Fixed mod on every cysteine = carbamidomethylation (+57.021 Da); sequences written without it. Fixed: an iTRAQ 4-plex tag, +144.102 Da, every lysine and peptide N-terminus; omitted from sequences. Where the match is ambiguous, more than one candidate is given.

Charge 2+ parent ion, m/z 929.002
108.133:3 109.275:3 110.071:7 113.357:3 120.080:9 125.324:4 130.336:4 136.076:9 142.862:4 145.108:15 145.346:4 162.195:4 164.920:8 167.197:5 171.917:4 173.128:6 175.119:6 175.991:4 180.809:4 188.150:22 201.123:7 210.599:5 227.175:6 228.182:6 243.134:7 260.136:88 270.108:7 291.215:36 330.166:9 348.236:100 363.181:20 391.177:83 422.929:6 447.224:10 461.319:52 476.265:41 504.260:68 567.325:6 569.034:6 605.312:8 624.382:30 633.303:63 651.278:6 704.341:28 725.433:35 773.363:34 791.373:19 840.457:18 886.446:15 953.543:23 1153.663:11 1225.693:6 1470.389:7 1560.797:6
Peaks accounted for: immonium Y 136.076; cleaved tag 145.108; int. SI-CO 173.128; int. SI 201.123; int. IL 227.175; int. LE 243.134; b1 260.136; y1 291.215; int. LDT 330.166; y2 348.236; a2 363.181; b2 391.177; y3 461.319; a3 476.265; b3 504.260; a4 605.312; y4 624.382; b4 633.303; b5 704.341; y5 725.433; b6-H2O 773.363; b6 791.373; y6 840.457; b7-H2O 886.446; y7 953.543; y9 1153.663
Candidates:
#1 DMLEASILDTYLGK (prob. 99%)
Molecular formula: C77[13C]6H137N17[15N]2O26S
Monoisotopic mass: 1855.9845 Da
Cleavages seen: 13 of 13
Order not shown by the fragments: none

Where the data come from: Species sampled: Mus musculus. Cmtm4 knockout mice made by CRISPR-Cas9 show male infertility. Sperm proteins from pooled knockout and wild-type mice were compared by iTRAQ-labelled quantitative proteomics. Sample conditions: material: sperm; itraq mix: Cmtm4 knockout and wild type. The digestion used trypsin. Instrument for these spectra: Q Exactive.